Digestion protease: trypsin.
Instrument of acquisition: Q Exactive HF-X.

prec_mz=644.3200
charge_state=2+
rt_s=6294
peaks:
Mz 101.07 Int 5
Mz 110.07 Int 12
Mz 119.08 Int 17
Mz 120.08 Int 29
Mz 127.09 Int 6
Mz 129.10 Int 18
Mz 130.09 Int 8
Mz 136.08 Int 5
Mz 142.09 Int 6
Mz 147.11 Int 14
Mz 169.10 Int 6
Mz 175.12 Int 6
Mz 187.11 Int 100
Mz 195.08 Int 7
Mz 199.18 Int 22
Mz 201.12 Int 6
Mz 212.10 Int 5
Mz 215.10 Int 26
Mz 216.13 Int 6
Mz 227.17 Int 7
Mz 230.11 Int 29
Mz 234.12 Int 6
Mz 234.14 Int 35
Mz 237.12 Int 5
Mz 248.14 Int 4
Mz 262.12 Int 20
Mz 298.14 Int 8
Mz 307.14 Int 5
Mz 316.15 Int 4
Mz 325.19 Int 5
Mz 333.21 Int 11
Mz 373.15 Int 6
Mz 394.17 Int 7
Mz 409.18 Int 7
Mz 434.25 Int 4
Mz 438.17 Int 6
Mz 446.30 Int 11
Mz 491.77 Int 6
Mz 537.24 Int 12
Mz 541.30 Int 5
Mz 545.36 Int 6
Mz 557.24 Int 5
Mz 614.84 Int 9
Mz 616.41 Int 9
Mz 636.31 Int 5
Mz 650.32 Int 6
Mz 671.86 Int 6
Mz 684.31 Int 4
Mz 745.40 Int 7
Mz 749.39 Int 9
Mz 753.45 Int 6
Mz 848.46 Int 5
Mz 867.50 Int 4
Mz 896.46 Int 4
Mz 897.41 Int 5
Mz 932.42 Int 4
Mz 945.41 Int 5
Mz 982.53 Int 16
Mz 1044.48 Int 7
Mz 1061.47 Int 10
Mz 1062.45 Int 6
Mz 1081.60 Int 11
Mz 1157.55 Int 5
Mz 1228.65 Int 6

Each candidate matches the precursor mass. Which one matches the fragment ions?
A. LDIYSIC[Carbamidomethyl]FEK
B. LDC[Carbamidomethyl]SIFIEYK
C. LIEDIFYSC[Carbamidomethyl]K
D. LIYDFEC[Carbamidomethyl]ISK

LIEDIFYSC[Carbamidomethyl]K, candidate C.

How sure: 0.99
Marked peaks:
120.08  imm(F)
129.10  y1-H2O
130.09  y1-NH3
136.08  imm(Y)
147.11  y1
199.18  a2
227.17  b2
307.14  y2
394.17  y3
557.24  y4
932.42  y7
1061.47  y8
Probable second peptide in the scan: DVTQFNFVDNHAVLVSK, 3+, precursor 645.00. Ions: b2 215.10, y2 234.14, b3 316.15, y3 333.21, y4 446.30, y5 545.36, y8 867.50, y9 982.53, y10 1081.60